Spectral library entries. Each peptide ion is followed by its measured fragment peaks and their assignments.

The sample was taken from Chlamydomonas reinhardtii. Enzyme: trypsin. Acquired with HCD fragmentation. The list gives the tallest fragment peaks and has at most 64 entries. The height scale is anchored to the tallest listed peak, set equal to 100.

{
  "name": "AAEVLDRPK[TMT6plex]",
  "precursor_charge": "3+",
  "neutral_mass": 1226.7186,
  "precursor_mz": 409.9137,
  "ms2": [[110.071,22],[112.075,12],[112.087,11,"imm. R-NH3"],[115.086,97,"a2"],[120.081,10],[136.075,4],[143.081,62,"b2"],[173.092,11,"internal AE-CO"],[175.107,4],[175.118,13],[183.112,23],[185.164,9],[188.159,4],[199.180,33],[201.086,20,"internal AE"],[201.123,25,"internal EV-CO"],[227.174,7],[229.118,15,"internal EV"],[230.169,100,"tag ion"],[231.083,9],[237.167,9,"y2++"],[244.576,4],[247.196,10],[254.160,4,"internal RP"],[255.108,9],[258.165,6],[272.123,8,"b3"],[273.211,9],[300.154,4,"internal AEV"],[306.704,8,"y3-NH3++"],[313.243,4],[315.217,74,"y3++"],[344.212,4],[363.821,8],[367.228,4],[368.191,4],[372.730,30,"y4++"],[376.274,53,"y1"],[385.217,4,"internal LDR"],[401.791,3],[427.321,17],[429.273,72,"y5++"],[463.306,33],[473.327,88,"y2"],[474.240,7],[478.807,80,"y6++"],[484.286,4,"internal VLDR"],[497.272,4],[534.322,29,"y7-H2O++"],[543.327,81,"y7++"],[574.338,11],[578.846,45,"y8++"],[592.348,40],[612.399,13,"y3-NH3"],[613.330,3],[705.432,8],[727.427,17,"y4-NH3"],[799.480,8],[840.514,8,"y5-NH3"],[910.511,4],[911.508,4],[928.523,15],[931.533,8],[999.563,4]]
}
Estimated confidence: 0.99

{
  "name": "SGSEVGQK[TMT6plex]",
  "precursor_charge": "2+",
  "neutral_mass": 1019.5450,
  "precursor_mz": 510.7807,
  "ms2": [[110.071,2],[112.087,2],[117.066,2,"a2"],[145.061,12,"b2"],[171.076,2],[175.119,4],[175.156,1],[181.061,2],[183.113,3],[186.087,4,"internal GQ"],[187.071,2],[189.087,4,"internal SE-CO"],[196.072,2],[199.071,14,"internal SE-H2O"],[199.108,2],[201.123,4,"internal EV-CO"],[204.098,3,"a3"],[214.082,20,"b3-H2O"],[217.082,13,"internal SE"],[229.118,2,"internal EV"],[230.170,22,"tag ion"],[232.093,15,"b3"],[247.197,3],[248.181,2],[256.093,5,"internal GSE-H2O"],[272.668,2],[273.212,2],[274.103,3,"internal GSE"],[280.093,2],[286.139,3,"internal EVG"],[297.119,2],[298.103,2],[298.139,4,"internal SEV-H2O"],[315.130,5],[316.150,2,"internal SEV"],[316.218,2],[325.114,5],[333.140,3,"a4"],[343.125,23,"b4-H2O"],[344.212,3],[361.135,8,"b4"],[376.275,39,"y1"],[386.259,2],[397.172,3],[414.198,2,"internal EVGQ"],[415.182,4],[432.209,3],[442.193,3,"b5-H2O"],[478.754,3],[486.324,1,"y2-H2O"],[487.307,6,"y2-NH3"],[488.267,2],[504.334,14,"y2"],[526.319,3],[544.329,7,"y3-NH3"],[561.355,100,"y3"],[643.397,2,"y4-NH3"],[660.424,28,"y4"],[771.456,2,"y5-H2O"],[789.468,3,"y5"]]
}
Estimated confidence: 0.99

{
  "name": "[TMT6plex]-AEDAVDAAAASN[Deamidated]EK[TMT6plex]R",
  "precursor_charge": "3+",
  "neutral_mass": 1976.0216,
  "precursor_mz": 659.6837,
  "ms2": [[110.071,5],[112.087,9,"imm. R-NH3"],[115.086,5],[116.070,5],[136.075,10],[157.108,5,"y1-H2O"],[158.092,15,"y1-NH3"],[175.118,100,"y1"],[188.159,9],[215.102,9,"internal VD"],[230.169,91,"tag ion"],[243.133,11],[266.691,27,"y2++"],[269.123,5],[273.211,10,"a1"],[301.207,16,"b1"],[331.212,30,"y3++"],[358.193,12],[376.274,21],[415.707,12],[430.248,13,"b2"],[451.225,9],[472.245,10],[472.745,14],[532.377,10,"y2"],[545.273,45,"b3"],[558.266,9],[558.770,13],[574.315,49,"y9++"],[595.355,26],[602.284,9],[614.292,9],[616.312,40,"b4"],[627.304,9],[627.801,10],[631.827,9,"y10++"],[650.794,13],[650.896,5],[653.324,14],[653.674,19,"precursor-H2O+++"],[661.418,10,"y3"],[702.345,9],[715.381,16,"b5"],[716.340,12],[716.885,20,"y12++"],[765.854,5],[780.370,16],[830.405,64,"b6"],[860.443,11],[874.431,11],[901.439,36,"b7"],[909.945,23],[910.451,50],[917.485,5,"y6-NH3"],[934.506,15,"y6"],[946.649,6],[972.484,10,"b8"],[988.519,5,"y7-NH3"],[1005.550,11,"y7"],[1033.497,9],[1076.585,13,"y8"],[1147.623,11,"y9"],[1262.651,14,"y10"],[1316.614,15,"b12"]]
}
Estimated confidence: 0.98

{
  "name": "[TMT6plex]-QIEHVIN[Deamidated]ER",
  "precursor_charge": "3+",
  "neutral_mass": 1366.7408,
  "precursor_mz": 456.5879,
  "ms2": [[110.071,100,"imm. H"],[112.087,5,"imm. R-NH3"],[115.086,2],[116.070,4],[120.080,5],[154.061,1],[156.076,2],[157.108,2,"y1-H2O"],[158.092,7,"y1-NH3"],[164.117,2],[172.071,2],[175.118,40,"y1"],[183.112,2],[185.164,1],[209.139,5,"internal HV-CO"],[213.649,1],[221.103,2],[230.169,26,"tag ion"],[231.097,9],[237.134,2,"internal HV"],[248.179,2],[249.097,2],[269.123,4],[273.211,1],[286.150,2,"y2-H2O"],[287.133,6,"y2-NH3"],[295.150,1],[301.241,2],[304.160,68,"y2"],[306.158,6],[312.176,2],[314.695,4],[329.237,6],[330.232,5,"a1"],[331.216,2],[355.212,5],[358.227,36,"b1"],[369.209,26,"b4++"],[376.274,10],[386.257,2],[402.159,2,"y3-NH3"],[404.746,1],[419.187,13,"y3"],[425.259,7],[442.051,4],[443.315,4,"a2"],[471.310,24,"b2"],[473.253,2],[531.284,2],[532.269,16,"y4"],[538.344,4],[556.289,2],[571.356,1],[572.357,10,"a3"],[574.304,2],[600.353,61,"b3"],[609.381,2],[611.369,5],[631.339,6,"y5"],[689.328,11],[709.415,1,"a4"],[737.410,7,"b4"],[760.364,5],[946.467,2]]
}
Estimated confidence: 0.99